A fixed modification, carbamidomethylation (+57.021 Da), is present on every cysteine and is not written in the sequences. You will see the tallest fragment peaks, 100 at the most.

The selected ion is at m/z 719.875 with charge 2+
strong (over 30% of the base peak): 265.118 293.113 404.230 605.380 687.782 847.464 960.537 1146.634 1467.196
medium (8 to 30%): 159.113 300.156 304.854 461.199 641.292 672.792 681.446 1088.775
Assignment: EYSVIENSEIKK
Reliability: 90%
Mods: none
Chemical formula: C63H103N15O23
Monoisotopic mass: 1437.7351 Da
Share of listed intensity explained: 47%
Taxon: Aquifex aeolicus
Neutral mass: 1437.735 Da
Order not shown by the fragments: E1-Y2, S3-V4, E6-K12
Labelled peaks:
m/z 960.537: y8
m/z 1146.634: y10
m/z 265.118: a2
m/z 847.464: y7
m/z 293.113: b2
m/z 461.199: b4-H2O

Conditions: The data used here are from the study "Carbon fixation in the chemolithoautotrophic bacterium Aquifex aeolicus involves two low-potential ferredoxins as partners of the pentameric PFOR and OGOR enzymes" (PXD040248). Sample: Aquifex aeolicus. Recorded for this sample: strain: VF5; material: cells; medium: SME mineral medium with thiosulfate under H2/CO2; time: late exponential phase; extract: total protein extract (5% SDS), S-Trap digestion. Digestion was done with trypsin. Mass spectrometer: Q Exactive. Fragmentation method: HCD.